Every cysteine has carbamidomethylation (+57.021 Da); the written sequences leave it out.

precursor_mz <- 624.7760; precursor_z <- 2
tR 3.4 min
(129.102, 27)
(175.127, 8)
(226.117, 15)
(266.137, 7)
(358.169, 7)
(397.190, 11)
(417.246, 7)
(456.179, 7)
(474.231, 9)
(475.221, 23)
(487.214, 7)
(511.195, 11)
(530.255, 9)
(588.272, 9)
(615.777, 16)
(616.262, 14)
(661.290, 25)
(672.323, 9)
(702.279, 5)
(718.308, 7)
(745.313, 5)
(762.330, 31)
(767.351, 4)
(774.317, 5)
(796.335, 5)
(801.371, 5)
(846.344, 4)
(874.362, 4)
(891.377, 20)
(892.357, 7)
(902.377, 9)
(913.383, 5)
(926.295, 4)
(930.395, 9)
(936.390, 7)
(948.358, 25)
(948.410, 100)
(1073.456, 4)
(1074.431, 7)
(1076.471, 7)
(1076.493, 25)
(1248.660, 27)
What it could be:
#1 GDKGETGEQGDR (99%)
PTMs: none; Molecular formula: C47H77N17O23; Monoisotopic mass: 1247.5378 Da; Precursor mass error: -0.3 ppm; Intensity explained: 57%; Bonds covered: 8 of 11; From protein: Collagen alpha-1(I) chain (Col1a1, P11087); Position in protein: 1083-1094; Neutral mass: 1247.537 Da
Ion assignments: y_4 at 475.221 | y_6 at 661.290 | y_7 at 762.330 | y_8 at 891.377 | y_9 at 948.410 | y_10 at 1076.493 | b_4 at 358.169 | b_5 at 487.214 | b_6 at 588.272 | b_8 at 774.317 | b_9 at 902.377 | b_11 at 1074.431 | y_7-NH3 at 745.313 | y_8-NH3 at 874.362 | y_9-H2O at 930.395 | precursor-H2O^2+ at 615.777 | precursor-NH3^2+ at 616.262

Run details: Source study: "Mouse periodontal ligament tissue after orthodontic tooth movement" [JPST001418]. Organism(s): Mus musculus. Conditions of this sample: strain: C57BL/6J; material: periodontal ligament, mesial side (compression); treatment: none (contralateral control molar); time: 14 days. Peptides were produced with trypsin as the protease. The spectra were recorded on TripleTOF 5600.